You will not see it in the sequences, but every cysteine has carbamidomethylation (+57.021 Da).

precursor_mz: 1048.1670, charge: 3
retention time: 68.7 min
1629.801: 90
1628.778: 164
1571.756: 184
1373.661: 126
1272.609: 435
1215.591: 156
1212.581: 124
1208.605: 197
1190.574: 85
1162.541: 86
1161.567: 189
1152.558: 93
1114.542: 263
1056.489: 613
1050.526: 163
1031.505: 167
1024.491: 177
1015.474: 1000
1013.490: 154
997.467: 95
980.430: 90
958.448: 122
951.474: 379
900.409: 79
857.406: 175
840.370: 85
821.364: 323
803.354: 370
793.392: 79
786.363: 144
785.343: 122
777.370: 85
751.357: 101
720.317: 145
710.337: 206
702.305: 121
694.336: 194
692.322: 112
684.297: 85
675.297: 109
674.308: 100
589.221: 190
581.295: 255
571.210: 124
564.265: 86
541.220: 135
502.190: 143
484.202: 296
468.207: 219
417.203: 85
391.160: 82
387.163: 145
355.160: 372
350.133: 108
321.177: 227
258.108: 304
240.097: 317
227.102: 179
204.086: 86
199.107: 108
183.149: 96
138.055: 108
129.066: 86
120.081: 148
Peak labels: 120.08 [imm F], 199.11 [internal TP], 227.10 [internal PE], 240.10 [b(2)-H2O], 258.11 [b(2)], 321.18 [y(3)], 350.13 [internal FDS], 355.16 [internal PEQ], 387.16 [b(3)-H2O], 391.16 [internal QFD], 417.20 [internal DSLT], 468.21 [y(4)], 484.20 [internal PEQE], 502.19 [b(4)-H2O], 541.22 [internal PEQEG], 564.27 [y(5)-NH3], 581.30 [y(5)], 589.22 [b(5)-H2O], 692.32 [y(6)-H2O], 694.34 [internal PLPEQE], 702.31 [b(6)-H2O], 710.34 [y(6)], 720.32 [b(6)], 777.37 [y(15)-H2O^2], 803.35 [b(7)-H2O], 821.36 [b(7)], 840.37 [y(7)-NH3], 857.41 [y(7)], 900.41 [b(8)-H2O], 951.47 [y(9)-CH4SO], 958.45 [y(8)], 997.47 [y(9)-H2O], 1013.49 [b(9)-H2O], 1015.47 [y(9)], 1024.49 [y(20)-CH4SO^2], 1031.51 [b(9)], 1056.49 [y(20)^2], 1114.54 [y(10)], 1152.56 [y(22)-H2O^2], 1161.57 [y(22)^2], 1208.61 [y(12)-CH4SO], 1215.59 [y(11)], 1272.61 [y(12)], 1373.66 [y(13)], 1571.76 [parent^2], 1628.78 [y(16)], 1629.80 [y(16) 13C]
Candidate peptides:
1) EQFDSLTPLPEQEGPTTGTVGTFELM(+15.99)SSK (prob. 99%)
Molecular formula: C136H212N32O51S
Matched intensity: 85%
Bonds covered: 16 of 28

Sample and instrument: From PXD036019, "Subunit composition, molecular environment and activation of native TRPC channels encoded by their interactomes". The study's record names Mus musculus and Rattus norvegicus. The sample: material: brain plasma membrane-enriched fraction; genotype: TRPC1 knockout; treatment: affinity purification with anti-TRPC1 antibodies (1A+1B); extract: solubilised in ComplexioLyte CL-91. Enzymatic digestion was performed using trypsin.